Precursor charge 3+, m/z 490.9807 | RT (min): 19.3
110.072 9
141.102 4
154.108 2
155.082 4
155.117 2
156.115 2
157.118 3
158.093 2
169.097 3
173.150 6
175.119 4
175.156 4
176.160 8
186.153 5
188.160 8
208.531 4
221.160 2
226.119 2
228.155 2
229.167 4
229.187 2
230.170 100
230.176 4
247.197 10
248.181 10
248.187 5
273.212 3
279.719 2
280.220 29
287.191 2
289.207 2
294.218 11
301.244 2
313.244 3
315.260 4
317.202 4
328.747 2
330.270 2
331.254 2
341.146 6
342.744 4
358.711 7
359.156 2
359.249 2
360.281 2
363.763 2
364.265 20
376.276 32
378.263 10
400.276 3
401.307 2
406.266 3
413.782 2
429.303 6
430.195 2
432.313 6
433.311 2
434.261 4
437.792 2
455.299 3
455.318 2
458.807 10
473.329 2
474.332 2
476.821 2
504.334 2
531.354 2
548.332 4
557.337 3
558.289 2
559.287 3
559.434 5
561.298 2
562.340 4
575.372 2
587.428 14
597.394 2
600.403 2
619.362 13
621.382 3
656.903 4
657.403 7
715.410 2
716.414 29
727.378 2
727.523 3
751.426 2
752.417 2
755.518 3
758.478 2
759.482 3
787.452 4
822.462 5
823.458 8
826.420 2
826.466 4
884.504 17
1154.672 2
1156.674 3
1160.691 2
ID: [+229.1629]-K[+229.1629]PAPGADK[+229.1629] [very high, 99%]
Formula: C58[13C]12H118N13[15N]3O17 | Calculated mass: 1469.9174 Da | Share of listed intensity explained: 47% | Backbone bonds with an ion: 6 of 7 | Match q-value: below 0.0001 | Protein match: Arf-GAP with SH3 domain, ANK repeat and PH domain-containing protein 2 (ASAP2, O43150) | Protein's organism: Homo sapiens | Order taken from the database: A6-D7
Peak assignments:
230.170  cleaved tag
376.276  y1
716.414  y5
884.504  y7
587.428  b1
619.362  y4
294.218  b1^2
378.263  b3^2
358.711  y5^2
341.146  int PGAD
559.434  a1
548.332  b7^2
342.744  b2^2
562.340  y3
787.452  y6
755.518  b3
727.523  a3
455.299  b5^2
226.119  int APG
359.249  y1-17

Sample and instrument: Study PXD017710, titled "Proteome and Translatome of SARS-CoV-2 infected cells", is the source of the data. This one is from Homo sapiens. Conditions of this sample: run type: fraction series; material: cells; fraction: 6. Digest: trypsin. The instrument in this experiment was Q Exactive HF; ions were fragmented by HCD.